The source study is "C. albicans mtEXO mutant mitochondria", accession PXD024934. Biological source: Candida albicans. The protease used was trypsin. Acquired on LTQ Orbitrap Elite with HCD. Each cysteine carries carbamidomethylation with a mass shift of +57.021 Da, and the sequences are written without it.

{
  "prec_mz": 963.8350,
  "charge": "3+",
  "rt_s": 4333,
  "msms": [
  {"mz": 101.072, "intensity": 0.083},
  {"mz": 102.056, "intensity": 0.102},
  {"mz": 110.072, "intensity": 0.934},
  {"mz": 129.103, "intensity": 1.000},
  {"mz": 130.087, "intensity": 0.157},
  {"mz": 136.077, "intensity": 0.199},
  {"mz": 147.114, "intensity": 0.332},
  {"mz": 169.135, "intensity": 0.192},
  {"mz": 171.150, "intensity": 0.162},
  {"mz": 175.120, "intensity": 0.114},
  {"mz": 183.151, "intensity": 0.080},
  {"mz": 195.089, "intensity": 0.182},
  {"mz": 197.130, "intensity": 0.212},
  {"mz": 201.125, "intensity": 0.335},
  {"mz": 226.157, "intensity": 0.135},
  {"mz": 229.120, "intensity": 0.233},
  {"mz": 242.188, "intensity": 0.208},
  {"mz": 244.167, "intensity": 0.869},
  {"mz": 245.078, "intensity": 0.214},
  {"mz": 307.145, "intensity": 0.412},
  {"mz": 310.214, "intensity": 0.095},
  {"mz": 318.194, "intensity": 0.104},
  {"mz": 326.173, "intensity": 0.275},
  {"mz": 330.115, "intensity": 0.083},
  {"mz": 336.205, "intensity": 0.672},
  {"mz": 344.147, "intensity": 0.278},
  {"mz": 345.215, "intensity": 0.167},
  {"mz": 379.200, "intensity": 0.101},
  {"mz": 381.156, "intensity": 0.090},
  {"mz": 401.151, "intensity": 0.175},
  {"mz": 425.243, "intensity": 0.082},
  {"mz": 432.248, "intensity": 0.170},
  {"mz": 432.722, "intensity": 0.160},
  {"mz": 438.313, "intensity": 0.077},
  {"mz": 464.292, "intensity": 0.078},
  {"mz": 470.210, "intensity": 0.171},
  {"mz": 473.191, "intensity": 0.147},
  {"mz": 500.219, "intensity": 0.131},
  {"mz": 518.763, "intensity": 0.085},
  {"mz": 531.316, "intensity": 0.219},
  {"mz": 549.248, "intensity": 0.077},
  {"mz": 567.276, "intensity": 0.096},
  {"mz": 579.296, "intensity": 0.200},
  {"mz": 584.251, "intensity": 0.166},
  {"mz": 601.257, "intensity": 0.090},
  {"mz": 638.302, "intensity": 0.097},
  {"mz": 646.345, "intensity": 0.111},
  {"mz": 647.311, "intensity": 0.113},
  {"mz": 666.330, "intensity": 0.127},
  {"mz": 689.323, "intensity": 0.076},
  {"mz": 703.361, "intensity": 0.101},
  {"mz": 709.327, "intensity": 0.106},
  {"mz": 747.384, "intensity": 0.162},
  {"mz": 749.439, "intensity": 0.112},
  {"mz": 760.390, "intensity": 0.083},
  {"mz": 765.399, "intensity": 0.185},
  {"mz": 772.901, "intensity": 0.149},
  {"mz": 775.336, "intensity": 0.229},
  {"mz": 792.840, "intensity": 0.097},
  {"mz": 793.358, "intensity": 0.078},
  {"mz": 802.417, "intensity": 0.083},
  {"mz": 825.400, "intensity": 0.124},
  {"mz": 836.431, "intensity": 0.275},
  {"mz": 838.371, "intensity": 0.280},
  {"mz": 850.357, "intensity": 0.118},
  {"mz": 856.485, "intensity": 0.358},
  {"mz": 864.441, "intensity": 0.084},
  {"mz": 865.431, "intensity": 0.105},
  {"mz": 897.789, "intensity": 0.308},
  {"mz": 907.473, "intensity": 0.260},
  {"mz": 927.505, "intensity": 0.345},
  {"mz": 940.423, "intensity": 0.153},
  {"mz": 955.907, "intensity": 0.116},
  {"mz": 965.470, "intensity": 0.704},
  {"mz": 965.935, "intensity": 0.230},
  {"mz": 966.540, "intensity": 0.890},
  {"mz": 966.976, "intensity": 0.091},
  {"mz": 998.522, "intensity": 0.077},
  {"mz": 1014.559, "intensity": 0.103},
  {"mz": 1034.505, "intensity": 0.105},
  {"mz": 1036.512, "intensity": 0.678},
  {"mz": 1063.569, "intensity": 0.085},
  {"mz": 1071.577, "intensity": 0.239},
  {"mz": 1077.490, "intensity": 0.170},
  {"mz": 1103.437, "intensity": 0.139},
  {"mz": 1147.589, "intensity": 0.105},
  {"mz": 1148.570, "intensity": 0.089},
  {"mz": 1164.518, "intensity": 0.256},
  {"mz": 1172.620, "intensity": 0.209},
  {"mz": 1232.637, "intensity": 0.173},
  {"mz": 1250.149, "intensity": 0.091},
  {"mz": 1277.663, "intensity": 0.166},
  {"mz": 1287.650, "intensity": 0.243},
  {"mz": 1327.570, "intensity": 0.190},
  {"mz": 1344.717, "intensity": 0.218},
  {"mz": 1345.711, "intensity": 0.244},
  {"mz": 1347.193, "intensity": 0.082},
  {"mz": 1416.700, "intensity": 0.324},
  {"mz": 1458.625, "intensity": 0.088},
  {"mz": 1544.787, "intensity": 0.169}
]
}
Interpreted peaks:
* 129.103 = y1-H2O
* 110.072 = H immonium
* 244.167 = y2
* 1036.512 = b11
* 336.205 = b3
* 856.485 = y8
* 147.114 = y1
* 1416.700 = y14
* 897.789 = y27+++
* 836.431 = b9
* 326.173 = int. EPV
* 907.473 = b10
* 1345.711 = b14
* 1287.650 = y13
* 1071.577 = y11
* 531.316 = y5
* 245.078 = int. ED
* 197.130 = int. PV
* 1172.620 = y12
* 242.188 = int. LK
* 579.296 = b6
* 169.135 = int. PV-CO
* 765.399 = b8
* 195.089 = int. HG
* 1232.637 = b13
* 432.248 = y4
* 1544.787 = y15
* 345.215 = y3
* 1277.663 = y26++
* 747.384 = b8-H2O
* 171.150 = a2
* 130.087 = y1-NH3
* 772.901 = y15++
* 226.157 = y2-H2O
* 666.330 = b7
* 646.345 = y6
* 1147.589 = y23-NH3++
* 318.194 = b3-H2O
* 1014.559 = y10
* 102.056 = E immonium
* 310.214 = int. PVL
* 381.156 = int. HGGE
* 518.763 = b11++
* 425.243 = int. PIDV
* 438.313 = int. PVLK
Shortlist:
1. VVHGGESVAAEPVLKEDTGSAPIDVSTPK | 99%
Modified residues: none
Molecular formula: C125H205N33O45
Precursor mass error: +2.2 ppm
Matched intensity: 56%
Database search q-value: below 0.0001
Species: Candida albicans
Measured neutral mass: 2888.483 Da
Order not fixed by the main ion series: G4-E6, P12-V13, S20-A21, P22-I23
Another precursor seems to contribute: DLDEQYSHDLQNYCK/2 at m/z 964.42, with b2 229.120, y2 307.145, b3 344.147, y3 470.210, b4 473.191, y4 584.251, y6 825.400, y7 940.423, y8 1077.490, b9 1103.437, y9 1164.518, b12 1458.625